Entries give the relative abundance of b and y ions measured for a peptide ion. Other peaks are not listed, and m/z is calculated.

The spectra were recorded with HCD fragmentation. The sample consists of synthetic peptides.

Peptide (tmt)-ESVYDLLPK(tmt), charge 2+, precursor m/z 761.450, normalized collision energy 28
473.328	9999 [y_2]
823.404	4299 [b_5]
699.497	3899 [y_4]
1049.572	3100 [b_7]
936.488	1800 [b_6]
359.213	1600 [b_1]
545.313	1500 [b_3]
586.413	1300 [y_3]
977.587	1000 [y_6]
708.377	900 [b_4]
446.245	800 [b_2]
814.524	700 [y_5]
1163.687	600 [y_8]
376.276	500 [y_1]

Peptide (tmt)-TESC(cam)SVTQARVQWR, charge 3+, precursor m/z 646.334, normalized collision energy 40
175.119	9999 [y_1]
794.355	5000 [b_5]
547.292	3300 [b_3]
707.323	2900 [b_4]
460.260	2700 [b_2]
588.325	2500 [y_4]
739.370	2099 [y_12^2]
331.218	1800 [b_1]
881.941	1700 [b_13^2]
893.424	1500 [b_6]
803.891	1400 [y_13^2]
361.198	1300 [y_2]
675.338	1300 [b_10^2]
489.257	1200 [y_3]
788.901	1100 [b_12^2]
615.839	700 [y_10^2]
994.471	700 [b_7]
522.789	600 [y_8^2]
572.323	500 [y_9^2]
724.872	500 [b_11^2]
408.235	400 [y_6^2]
472.265	400 [y_7^2]
1044.570	400 [y_8]
695.854	300 [y_11^2]
744.426	300 [y_5]
1122.530	300 [b_8]

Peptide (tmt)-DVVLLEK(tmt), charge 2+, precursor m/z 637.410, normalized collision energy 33
345.197	9999 [b_1]
376.276	3100 [y_1]
543.334	2900 [b_3]
929.623	2900 [y_6]
444.266	2800 [b_2]
656.418	2400 [b_4]
618.402	2099 [y_3]
505.318	1999 [y_2]
731.486	1999 [y_4]
830.555	1400 [y_5]
769.502	1100 [b_5]
898.545	800 [b_6]

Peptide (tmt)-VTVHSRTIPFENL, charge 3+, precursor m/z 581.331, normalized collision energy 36
562.343	9999 [b_8^2]
748.925	7797 [b_11^2]
684.404	6899 [b_10^2]
805.946	3000 [b_12^2]
329.239	2500 [b_1]
505.801	2500 [b_7^2]
610.869	1700 [b_9^2]
132.102	1600 [y_1]
529.355	1400 [b_3]
246.145	1300 [y_2]
430.286	900 [b_2]
455.277	800 [b_6^2]
1123.678	500 [b_8]
375.187	400 [y_3]
333.710	300 [b_4^2]
666.414	300 [b_4]

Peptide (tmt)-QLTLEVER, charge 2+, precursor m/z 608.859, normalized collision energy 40
175.119	9999 [y_1]
358.229	6000 [b_1]
572.361	5497 [b_3]
814.487	4699 [b_5]
471.313	3300 [b_2]
685.445	2900 [b_4]
403.230	2700 [y_3]
859.488	1400 [y_7]
304.162	1100 [y_2]
746.404	1100 [y_6]
645.357	800 [y_5]
532.273	700 [y_4]
913.556	500 [b_6]

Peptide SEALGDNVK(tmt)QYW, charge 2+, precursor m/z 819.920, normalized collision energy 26
1238.637	9999 [y_8]
288.119	8598 [b_3]
853.477	8197 [y_4]
217.082	3701 [b_2]
717.875	3200 [b_11^2]
1143.621	2500 [b_9]
368.160	2400 [y_2]
1181.615	2400 [y_7]
1066.588	1899 [y_6]
1271.679	1899 [b_10]
676.364	1700 [y_9^2]
952.545	1700 [y_5]
1351.721	1500 [y_9]
711.883	1400 [y_10^2]
786.363	1400 [b_8]
401.203	1300 [b_4]
636.343	1000 [b_10^2]
496.219	700 [y_3]
619.822	700 [y_8^2]

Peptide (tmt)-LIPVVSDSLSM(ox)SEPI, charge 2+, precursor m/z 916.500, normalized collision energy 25
229.155	9999 [y_2]
456.338	1400 [b_2]
1153.703	1100 [b_9]
751.528	1000 [b_5]
1603.845	900 [b_13]
652.460	700 [b_4]
953.587	400 [b_7]
1040.619	300 [b_8]
343.254	200 [b_1]
838.560	200 [b_6]
1387.770	200 [b_11]

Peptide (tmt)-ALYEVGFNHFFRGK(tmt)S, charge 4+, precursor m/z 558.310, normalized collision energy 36
713.383	9999 [y_10^2]
706.397	8500 [b_4]
414.291	7201 [b_2]
577.355	6201 [b_3]
554.317	3798 [y_7^2]
611.338	3798 [y_8^2]
762.917	2400 [y_11^2]
485.787	2300 [y_6^2]
684.872	2199 [y_9^2]
475.924	1899 [y_10^3]
301.207	1700 [b_1]
862.487	1100 [b_6]
369.880	1000 [y_7^3]
508.947	1000 [y_11^3]
412.253	900 [y_5^2]
407.895	700 [y_8^3]
456.917	600 [y_9^3]
520.329	600 [y_3]
805.466	600 [b_5]
827.439	600 [y_12^2]
704.367	300 [b_10^2]
338.719	200 [y_4^2]